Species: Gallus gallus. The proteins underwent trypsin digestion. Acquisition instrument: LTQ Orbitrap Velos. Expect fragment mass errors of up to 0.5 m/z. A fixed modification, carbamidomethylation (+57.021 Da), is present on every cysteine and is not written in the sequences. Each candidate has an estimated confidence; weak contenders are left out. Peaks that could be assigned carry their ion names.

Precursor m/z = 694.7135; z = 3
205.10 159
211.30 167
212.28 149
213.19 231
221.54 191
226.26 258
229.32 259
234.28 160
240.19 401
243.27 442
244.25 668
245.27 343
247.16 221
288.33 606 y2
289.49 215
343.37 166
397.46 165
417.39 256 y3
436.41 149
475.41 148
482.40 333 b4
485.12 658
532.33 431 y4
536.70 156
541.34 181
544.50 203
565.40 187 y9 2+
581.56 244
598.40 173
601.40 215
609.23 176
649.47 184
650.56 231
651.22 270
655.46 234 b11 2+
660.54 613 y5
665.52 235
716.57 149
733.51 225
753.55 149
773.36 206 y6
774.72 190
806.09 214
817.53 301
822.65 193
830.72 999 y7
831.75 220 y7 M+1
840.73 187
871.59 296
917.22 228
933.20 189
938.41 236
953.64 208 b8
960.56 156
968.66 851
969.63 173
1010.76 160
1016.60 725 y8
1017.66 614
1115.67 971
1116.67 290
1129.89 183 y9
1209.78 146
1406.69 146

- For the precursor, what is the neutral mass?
  The neutral mass is 2081.119 Da, from (m/z − 1.00728) × 3.

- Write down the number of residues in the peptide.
  Peptide length = 17 residues.

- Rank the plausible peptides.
  [Gln->pyro-Glu]-QLKEQTELIWGIKDELR
Conf.: 99%
Alternative assignments: none close

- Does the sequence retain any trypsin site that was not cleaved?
  2 missed: after K3 and K13.